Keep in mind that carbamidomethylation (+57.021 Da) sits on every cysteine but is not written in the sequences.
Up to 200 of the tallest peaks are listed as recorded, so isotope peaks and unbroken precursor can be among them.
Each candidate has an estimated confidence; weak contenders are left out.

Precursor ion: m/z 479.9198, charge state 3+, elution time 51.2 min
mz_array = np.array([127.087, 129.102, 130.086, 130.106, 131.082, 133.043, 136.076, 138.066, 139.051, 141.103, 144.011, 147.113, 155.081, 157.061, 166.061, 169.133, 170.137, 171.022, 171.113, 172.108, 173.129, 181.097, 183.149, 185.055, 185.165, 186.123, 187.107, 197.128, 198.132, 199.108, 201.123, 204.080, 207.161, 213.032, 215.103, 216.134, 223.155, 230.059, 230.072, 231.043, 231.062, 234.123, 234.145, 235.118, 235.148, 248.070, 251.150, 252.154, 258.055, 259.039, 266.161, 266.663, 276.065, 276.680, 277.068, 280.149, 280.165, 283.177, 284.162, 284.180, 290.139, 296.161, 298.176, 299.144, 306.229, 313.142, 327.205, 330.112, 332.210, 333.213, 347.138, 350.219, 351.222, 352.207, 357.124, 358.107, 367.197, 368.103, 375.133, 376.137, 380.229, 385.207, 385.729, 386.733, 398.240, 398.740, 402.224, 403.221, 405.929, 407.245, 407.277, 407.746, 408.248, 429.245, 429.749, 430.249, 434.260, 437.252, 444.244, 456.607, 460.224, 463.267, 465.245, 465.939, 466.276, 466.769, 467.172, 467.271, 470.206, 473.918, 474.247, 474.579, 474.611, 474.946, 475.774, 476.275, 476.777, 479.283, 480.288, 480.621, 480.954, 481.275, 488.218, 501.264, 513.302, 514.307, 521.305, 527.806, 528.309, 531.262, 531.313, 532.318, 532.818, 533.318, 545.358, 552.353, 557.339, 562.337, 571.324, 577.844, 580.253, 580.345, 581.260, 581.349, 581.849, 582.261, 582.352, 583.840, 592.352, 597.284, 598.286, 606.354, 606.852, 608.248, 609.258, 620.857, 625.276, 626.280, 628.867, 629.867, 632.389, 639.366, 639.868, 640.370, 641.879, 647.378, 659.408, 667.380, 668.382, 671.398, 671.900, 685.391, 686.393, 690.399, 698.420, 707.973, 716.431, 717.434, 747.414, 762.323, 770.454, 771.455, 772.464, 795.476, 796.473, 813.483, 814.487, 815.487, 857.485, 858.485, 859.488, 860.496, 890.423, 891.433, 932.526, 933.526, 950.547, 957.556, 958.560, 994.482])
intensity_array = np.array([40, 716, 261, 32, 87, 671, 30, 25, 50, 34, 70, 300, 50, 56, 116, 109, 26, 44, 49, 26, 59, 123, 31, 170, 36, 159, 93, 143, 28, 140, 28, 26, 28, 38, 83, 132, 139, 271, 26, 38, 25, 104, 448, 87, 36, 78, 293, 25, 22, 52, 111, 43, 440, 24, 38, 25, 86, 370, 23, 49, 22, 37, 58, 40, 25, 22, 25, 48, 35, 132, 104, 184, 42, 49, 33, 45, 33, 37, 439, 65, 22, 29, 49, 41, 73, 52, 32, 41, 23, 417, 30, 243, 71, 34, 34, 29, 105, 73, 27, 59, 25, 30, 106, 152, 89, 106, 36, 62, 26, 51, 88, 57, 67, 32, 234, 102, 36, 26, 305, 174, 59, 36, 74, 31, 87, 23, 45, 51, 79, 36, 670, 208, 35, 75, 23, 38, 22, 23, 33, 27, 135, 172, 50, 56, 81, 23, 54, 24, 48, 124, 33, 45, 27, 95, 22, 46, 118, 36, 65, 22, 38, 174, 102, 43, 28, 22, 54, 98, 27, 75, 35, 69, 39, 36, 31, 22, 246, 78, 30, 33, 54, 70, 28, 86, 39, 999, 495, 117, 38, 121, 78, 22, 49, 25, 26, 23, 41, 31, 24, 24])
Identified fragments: y8 = 813.483, y1-18 = 129.102, a1 = 133.043, y5 = 531.313, y8 iso1 = 814.487, y2 = 234.145, b2 = 276.065, b3 = 375.133, y8^2 = 407.245, internal-PGK = 283.177, y1 = 147.113, internal-LH = 251.150, y1-17 = 130.086, y7 = 716.431, y8^2 iso1 = 407.746, y9^2 = 475.774, y5 iso1 = 532.318, internal-VLH = 350.219, y12^2 = 639.366, internal-PGKPTV = 580.345, internal-GK = 186.123, internal-PT = 199.108, internal-LH-28 = 223.155, y3 = 333.213, y2-18 = 216.134, a5 = 597.284, internal-PT-18 = 181.097, b5 = 625.276, y8 iso2 = 815.487, y5^2 = 266.161, internal-DVLH = 465.245, y9-18^2 = 466.769, y4 = 434.260, a3 = 347.138, y9^2 iso1 = 476.275, y12^2 iso1 = 639.868, internal-VS = 187.107, prec-17^3 = 474.247, internal-HP = 235.118, y5-18 = 513.302, internal-PTV-18 = 280.165, y8-18 = 795.476, internal-DV = 215.103, y11^2 = 581.849, y7 iso1 = 717.434, a2 = 248.070, y5 iso2 = 533.318, b4 = 488.218, y8-18^2 = 398.240, y8^2 iso2 = 408.248, b3 iso1 = 376.137, y9-18^2 iso1 = 467.271, internal-TV-28 = 173.129, internal-PTV = 298.176, prec-17^3 iso1 = 474.579, internal-PGKPTV iso1 = 581.349, y6 = 659.408, y11^2 iso1 = 582.352, y8-18^2 iso1 = 398.740, prec-18^3 = 473.918, internal-PG = 155.081, internal-PT-28 = 171.113, internal-PGK iso1 = 284.180, b8-17 = 890.423, y5^2 iso1 = 266.663, y12^2 iso2 = 640.370, internal-VLH iso1 = 351.222, y9 = 950.547, internal-PG-28 = 127.087, y8-18 iso1 = 796.473, b2 iso1 = 277.068, internal-PGKPT = 481.275, y2 iso1 = 235.148, y9^2 iso2 = 476.777, b5 iso1 = 626.280, a5 iso1 = 598.286, b3-18 = 357.124, y1-18 iso1 = 130.106, y7-18 = 698.420, internal-PTVS = 385.207, internal-TV = 201.123, y9-18 = 932.526, b4-18 = 470.206, b8-17 iso1 = 891.433, a4 = 460.224, internal-KPT = 327.205, internal-LH iso1 = 252.154, y9-18 iso1 = 933.526, y5-18 iso1 = 514.307, b2-18 = 258.055, b5^2 = 313.142, internal-PGKP = 380.229
Peptide call: CDVLHPGKPTVSK, probability 99%
Calculated mass: 1436.7446 Da
Precursor mass error: -4.9 ppm
Explained intensity: 69%
Cleavages seen: 12 of 12
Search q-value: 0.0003
Species: Trichoplusia ni
Peptide ends: one end was not made by the enzyme
Residues whose order the peaks leave open: none

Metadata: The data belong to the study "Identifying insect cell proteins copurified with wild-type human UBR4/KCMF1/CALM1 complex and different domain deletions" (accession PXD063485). Taxonomy: Trichoplusia ni. Digestion enzyme: trypsin. The fragmentation method was HCD, and the measurements were made on Orbitrap Exploris 480.